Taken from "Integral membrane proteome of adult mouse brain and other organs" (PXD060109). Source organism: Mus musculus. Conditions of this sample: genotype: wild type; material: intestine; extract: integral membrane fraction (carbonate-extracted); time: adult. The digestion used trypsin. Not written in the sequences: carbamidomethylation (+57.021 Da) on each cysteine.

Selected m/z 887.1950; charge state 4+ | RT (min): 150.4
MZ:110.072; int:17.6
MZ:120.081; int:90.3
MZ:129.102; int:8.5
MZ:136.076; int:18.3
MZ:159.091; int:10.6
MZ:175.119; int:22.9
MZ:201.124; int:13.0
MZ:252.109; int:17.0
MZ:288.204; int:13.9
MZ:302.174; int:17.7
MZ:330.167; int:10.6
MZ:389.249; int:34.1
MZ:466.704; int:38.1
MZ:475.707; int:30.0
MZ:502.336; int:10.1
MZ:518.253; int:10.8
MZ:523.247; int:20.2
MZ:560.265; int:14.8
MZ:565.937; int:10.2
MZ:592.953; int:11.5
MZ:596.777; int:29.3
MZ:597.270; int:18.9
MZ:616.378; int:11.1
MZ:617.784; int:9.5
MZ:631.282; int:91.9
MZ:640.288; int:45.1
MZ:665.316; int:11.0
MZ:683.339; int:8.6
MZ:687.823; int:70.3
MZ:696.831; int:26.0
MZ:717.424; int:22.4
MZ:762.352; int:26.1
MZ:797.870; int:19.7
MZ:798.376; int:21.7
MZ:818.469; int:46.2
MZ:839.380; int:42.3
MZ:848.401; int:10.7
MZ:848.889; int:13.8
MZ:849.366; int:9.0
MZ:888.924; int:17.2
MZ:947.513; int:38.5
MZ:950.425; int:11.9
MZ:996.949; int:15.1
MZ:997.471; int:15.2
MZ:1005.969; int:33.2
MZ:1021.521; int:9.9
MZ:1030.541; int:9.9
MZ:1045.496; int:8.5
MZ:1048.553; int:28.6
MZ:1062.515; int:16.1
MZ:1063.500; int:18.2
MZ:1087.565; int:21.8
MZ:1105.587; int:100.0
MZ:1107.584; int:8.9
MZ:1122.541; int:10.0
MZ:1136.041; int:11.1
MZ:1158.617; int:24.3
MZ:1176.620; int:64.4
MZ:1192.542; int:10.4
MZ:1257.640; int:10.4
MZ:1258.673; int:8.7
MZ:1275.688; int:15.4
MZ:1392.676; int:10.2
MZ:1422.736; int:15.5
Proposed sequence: HNPHSEFTIESLMATVTDIFVAGTETTNITLR (0.99)
PTMs: none | Elemental formula: C155H245N41O52S | Calculated monoisotopic mass: 3544.7508 Da | Precursor error: +0.0 ppm | Intensity explained: 87% | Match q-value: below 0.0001 | From protein: Cytochrome P450 2C55 (Cyp2c55, Q9D816) | Residues: 276-307
Ion assignments: 110.072 is imm. H, 120.081 is imm. F, 175.119 is y1, 201.124 is internal SL, 252.109 is b2, 288.204 is y2, 302.174 is internal TVT, 330.167 is internal IES, 389.249 is y3, 466.704 is b8-H2O 2+, 475.707 is b8 2+, 502.336 is y4, 523.247 is b9-H2O 2+, 565.937 is b15 3+, 596.777 is b10 2+, 616.378 is y5, 631.282 is b11-H2O 2+, 640.288 is b11 2+, 687.823 is b12-H2O 2+, 696.831 is b12 2+, 717.424 is y6, 762.352 is b13 2+, 797.870 is b14 2+, 798.376 is b14 2+ M+1, 818.469 is y7, 839.380 is b15-H2O 2+, 848.401 is b15 2+, 849.366 is b7, 888.924 is b16-H2O 2+, 947.513 is y8, 950.425 is b8, 996.949 is b18-H2O 2+, 1005.969 is b18 2+, 1030.541 is y9-H2O, 1045.496 is b9-H2O, 1048.553 is y9, 1062.515 is b19 2+, 1063.500 is b9, 1087.565 is y10-H2O, 1105.587 is y10, 1136.041 is b20 2+, 1158.617 is y11-H2O, 1176.620 is y11, 1192.542 is b10, 1258.673 is y12-NH3, 1275.688 is y12, 1392.676 is b12, 1422.736 is y13